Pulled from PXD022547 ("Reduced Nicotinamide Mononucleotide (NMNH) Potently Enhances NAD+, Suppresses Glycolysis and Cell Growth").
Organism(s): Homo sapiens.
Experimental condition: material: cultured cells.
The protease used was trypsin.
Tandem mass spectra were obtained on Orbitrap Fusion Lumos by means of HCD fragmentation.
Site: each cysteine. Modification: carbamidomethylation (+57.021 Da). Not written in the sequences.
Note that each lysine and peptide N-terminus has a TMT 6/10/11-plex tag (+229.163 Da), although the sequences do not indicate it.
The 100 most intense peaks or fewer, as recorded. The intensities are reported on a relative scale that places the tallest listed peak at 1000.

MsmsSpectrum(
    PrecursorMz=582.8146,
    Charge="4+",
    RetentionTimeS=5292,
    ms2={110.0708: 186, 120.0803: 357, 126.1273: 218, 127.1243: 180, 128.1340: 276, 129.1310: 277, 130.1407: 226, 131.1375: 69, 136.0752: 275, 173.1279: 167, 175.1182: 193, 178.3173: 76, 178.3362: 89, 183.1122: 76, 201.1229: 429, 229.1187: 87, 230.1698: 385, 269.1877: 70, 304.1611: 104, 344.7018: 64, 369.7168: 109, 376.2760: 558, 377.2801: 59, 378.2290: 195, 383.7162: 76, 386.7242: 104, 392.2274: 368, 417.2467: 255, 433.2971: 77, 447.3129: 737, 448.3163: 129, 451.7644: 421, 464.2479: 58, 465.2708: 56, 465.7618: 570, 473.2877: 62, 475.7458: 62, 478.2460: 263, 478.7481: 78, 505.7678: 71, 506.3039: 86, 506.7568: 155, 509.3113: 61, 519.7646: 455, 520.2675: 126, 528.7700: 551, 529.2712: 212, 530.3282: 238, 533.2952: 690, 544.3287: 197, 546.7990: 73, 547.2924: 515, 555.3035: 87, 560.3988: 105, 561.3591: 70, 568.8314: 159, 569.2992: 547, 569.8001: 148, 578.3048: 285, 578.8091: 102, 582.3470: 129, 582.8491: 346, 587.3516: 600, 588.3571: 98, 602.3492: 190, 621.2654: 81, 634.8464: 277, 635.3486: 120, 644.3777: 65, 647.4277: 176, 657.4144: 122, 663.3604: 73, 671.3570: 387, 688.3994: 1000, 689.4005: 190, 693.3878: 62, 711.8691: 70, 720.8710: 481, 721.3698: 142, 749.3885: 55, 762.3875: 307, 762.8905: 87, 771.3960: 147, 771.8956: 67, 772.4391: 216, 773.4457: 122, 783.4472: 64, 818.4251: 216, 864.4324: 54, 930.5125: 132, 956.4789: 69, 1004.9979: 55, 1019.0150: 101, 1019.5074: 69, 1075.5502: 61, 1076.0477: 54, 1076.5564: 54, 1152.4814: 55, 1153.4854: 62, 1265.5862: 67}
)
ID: QTPDFHTVIGDTVTGLLER
Conf.: firm
Other candidates: n/a
PTMs: only the fixed ones | Calculated monoisotopic mass: 2327.2324 Da | Precursor mass error: -1.3 ppm | Measured neutral mass: 2327.229 Da | Residues whose order the peaks leave open: Q1-D4
Peaks accounted for: 175.1182 = y1 | 304.1611 = y2 | 417.2467 = y3 | 530.3282 = y4 | 587.3516 = y5 | 688.3994 = y6 | 344.7018 = y6++ | 671.3570 = b4 | 818.4251 = b5 | 478.2460 = b6++ | 528.7700 = b7++ | 578.3048 = b8++ | 634.8464 = b9++ | 663.3604 = b10++ | 720.8710 = b11++ | 771.3960 = b12++ | 519.7646 = b7-H2O++ | 569.2992 = b8-H2O++ | 711.8691 = b11-H2O++ | 762.3875 = b12-H2O++ | 173.1279 = internal-TV-CO | 183.1122 = internal-TV-H2O | 201.1229 = internal-TV | 110.0708 = Imm-H | 120.0803 = Imm-F | 230.1698 = tag ion | 126.1273 = reporter ion | 127.1243 = reporter ion | 128.1340 = reporter ion | 129.1310 = reporter ion | 130.1407 = reporter ion | 131.1375 = reporter ion | 478.7481 = b6++ M+1 | 520.2675 = b7-H2O++ M+1 | 529.2712 = b7++ M+1 | 569.8001 = b8-H2O++ M+1 | 578.8091 = b8++ M+1 | 588.3571 = y5 M+1 | 635.3486 = b9++ M+1 | 689.4005 = y6 M+1 | 721.3698 = b11++ M+1 | 762.8905 = b12-H2O++ M+1 | 771.8956 = b12++ M+1